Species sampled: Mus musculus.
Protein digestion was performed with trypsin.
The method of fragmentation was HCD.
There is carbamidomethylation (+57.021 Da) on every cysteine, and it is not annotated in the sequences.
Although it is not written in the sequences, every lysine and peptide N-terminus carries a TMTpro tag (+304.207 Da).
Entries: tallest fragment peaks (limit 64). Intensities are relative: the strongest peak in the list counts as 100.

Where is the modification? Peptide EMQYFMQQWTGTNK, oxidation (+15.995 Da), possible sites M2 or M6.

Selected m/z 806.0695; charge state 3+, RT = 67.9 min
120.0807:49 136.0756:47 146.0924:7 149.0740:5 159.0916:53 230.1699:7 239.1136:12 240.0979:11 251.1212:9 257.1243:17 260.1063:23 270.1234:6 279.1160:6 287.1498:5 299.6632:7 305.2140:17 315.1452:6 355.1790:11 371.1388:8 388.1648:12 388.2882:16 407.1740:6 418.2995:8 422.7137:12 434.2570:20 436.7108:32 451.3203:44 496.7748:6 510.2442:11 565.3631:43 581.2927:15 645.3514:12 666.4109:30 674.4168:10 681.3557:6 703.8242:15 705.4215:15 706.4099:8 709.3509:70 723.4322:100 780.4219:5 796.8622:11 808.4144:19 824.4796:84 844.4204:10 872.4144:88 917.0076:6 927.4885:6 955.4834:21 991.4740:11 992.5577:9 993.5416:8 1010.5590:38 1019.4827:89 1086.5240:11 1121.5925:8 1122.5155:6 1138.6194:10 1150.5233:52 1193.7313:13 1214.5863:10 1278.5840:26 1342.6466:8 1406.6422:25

Ion(s) b3 at 709.3509, b4 at 872.4144 and b5 at 1019.4827: match for M2, no match for M6. The modified site is M2, giving EM(+15.99)QYFMQQWTGTNK.

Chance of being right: 99%
Peak identities: 120.0807 is imm. F, 136.0756 is imm. Y, 159.0916 is imm. W, 251.1212 is internal-FM-CO, 257.1243 is internal-QQ, 260.1063 is internal-MQ, 279.1160 is internal-FM, 287.1498 is internal-QW-CO, 305.2140 is whole tag, 315.1452 is internal-QW, 388.1648 is internal-MQQ, 407.1740 is internal-FMQ, 434.2570 is b1, 451.3203 is y1, 496.7748 is y6-H2O^2, 565.3631 is y2, 581.2927 is b2, 645.3514 is b3-CH4SO, 666.4109 is y3, 681.3557 is a3, 705.4215 is y4-H2O, 706.4099 is y4-NH3, 709.3509 is b3, 723.4322 is y4, 808.4144 is b4-CH4SO, 824.4796 is y5, 844.4204 is a4, 872.4144 is b4, 955.4834 is b5-CH4SO, 992.5577 is y6-H2O, 993.5416 is y6-NH3, 1010.5590 is y6, 1019.4827 is b5, 1086.5240 is b6-CH4SO, 1121.5925 is y7-NH3, 1138.6194 is y7, 1150.5233 is b6, 1214.5863 is b7-CH4SO, 1278.5840 is b7, 1342.6466 is b8-CH4SO, 1406.6422 is b8